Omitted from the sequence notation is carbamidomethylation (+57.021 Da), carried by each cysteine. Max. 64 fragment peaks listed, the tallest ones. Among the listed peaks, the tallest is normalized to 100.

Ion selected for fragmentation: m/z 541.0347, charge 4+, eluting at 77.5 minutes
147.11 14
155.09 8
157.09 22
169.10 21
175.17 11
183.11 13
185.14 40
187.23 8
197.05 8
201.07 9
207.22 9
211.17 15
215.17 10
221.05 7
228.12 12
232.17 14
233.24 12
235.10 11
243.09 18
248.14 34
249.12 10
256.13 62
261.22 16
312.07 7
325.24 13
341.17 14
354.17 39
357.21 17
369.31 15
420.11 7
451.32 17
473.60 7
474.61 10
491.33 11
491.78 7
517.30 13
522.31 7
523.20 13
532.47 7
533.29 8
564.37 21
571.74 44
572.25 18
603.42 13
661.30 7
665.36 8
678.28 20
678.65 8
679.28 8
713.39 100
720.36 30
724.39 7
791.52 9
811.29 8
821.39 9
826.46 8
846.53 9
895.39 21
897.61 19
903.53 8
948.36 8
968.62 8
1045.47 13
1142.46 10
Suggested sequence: KGPAPLNLEVPPHSFVDDTK [very high]
Mods: none; Precursor mass error: -5.5 ppm; Matched intensity: 30%; Bonds covered: 12 of 19; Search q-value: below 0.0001; Measured neutral mass: 2160.110 Da; Residues the ladder does not order: G2-A4, N7-L8, E9-V10, F15-D18
Annotation:
147.11 14 y1
155.09 8 ?
157.09 22 ?
169.10 21 b2-NH3
175.17 11 ?
183.11 13 ?
185.14 40 ?
187.23 8 ?
197.05 8 ?
201.07 9 ?
207.22 9 ?
211.17 15 ?
215.17 10 ?
221.05 7 ?
228.12 12 ?
232.17 14 ?
233.24 12 ?
235.10 11 ?
243.09 18 ?
248.14 34 y2
249.12 10 ?
256.13 62 ?
261.22 16 ?
312.07 7 ?
325.24 13 ?
341.17 14 ?
354.17 39 b4
357.21 17 ?
369.31 15 ?
420.11 7 ?
451.32 17 b5
473.60 7 ?
474.61 10 ?
491.33 11 ?
491.78 7 ?
517.30 13 ?
522.31 7 ?
523.20 13 y9 2+ or b15-H2O 3+
532.47 7 ?
533.29 8 y14 3+
564.37 21 b6
571.74 44 y10 2+
572.25 18 ?
603.42 13 y16 3+
661.30 7 b7-NH3
665.36 8 ?
678.28 20 ?
678.65 8 y19 3+
679.28 8 ?
713.39 100 ?
720.36 30 ?
724.39 7 y6
791.52 9 b8
811.29 8 y7
821.39 9 ?
826.46 8 ?
846.53 9 ?
895.39 21 ?
897.61 19 ?
903.53 8 b9-NH3
948.36 8 y8
968.62 8 ?
1045.47 13 y9
1142.46 10 y10

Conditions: The sample originates from Prymnesium parvum. Sample details: strain: 12B1; material: lyophilized cell pellet; extract: tryptic peptides (urea/SDS lysate). The sample was digested using trypsin. Acquisition: HCD on Orbitrap Fusion. Fragment tolerance: 0.5 m/z.